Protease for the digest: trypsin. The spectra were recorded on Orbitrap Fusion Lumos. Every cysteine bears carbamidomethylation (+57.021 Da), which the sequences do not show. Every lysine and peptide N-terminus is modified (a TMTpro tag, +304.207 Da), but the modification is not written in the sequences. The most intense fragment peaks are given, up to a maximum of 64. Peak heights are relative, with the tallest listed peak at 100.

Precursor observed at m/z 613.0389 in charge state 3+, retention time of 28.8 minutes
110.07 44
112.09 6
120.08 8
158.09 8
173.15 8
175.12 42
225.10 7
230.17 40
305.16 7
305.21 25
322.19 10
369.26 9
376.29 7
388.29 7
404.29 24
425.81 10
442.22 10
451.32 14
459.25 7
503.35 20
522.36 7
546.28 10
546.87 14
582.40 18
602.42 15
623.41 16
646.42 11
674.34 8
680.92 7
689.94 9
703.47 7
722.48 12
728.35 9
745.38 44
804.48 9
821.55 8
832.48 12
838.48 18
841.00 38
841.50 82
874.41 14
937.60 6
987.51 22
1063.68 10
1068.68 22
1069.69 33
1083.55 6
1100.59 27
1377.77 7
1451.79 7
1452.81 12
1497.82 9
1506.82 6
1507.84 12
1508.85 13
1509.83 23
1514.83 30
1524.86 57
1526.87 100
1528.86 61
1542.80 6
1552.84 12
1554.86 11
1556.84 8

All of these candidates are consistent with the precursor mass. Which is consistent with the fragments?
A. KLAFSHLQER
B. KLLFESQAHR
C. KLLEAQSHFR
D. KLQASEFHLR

C = KLLEAQSHFR.

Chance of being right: 99%
Matched peaks: 745.38 -> y(6) | 110.07 -> immonium H | 175.12 -> y(1) | 1100.59 -> y(9) | 305.21 -> whole tag | 987.51 -> y(8) | 582.40 -> b(5)++ | 874.41 -> y(7) | 546.87 -> b(4)++ | 646.42 -> b(6)++ | 546.28 -> y(4) | 425.81 -> b(2)++ | 442.22 -> y(3)-NH3 | 322.19 -> y(2) | 369.26 -> b(1)++ | 728.35 -> y(6)-NH3 | 689.94 -> b(7)++ | 120.08 -> immonium F | 674.34 -> y(5) | 158.09 -> y(1)-NH3 | 459.25 -> y(3) | 680.92 -> b(7)-H2O++ | 305.16 -> y(2)-NH3 | 1083.55 -> y(9)-NH3 | 112.09 -> immonium R-NH3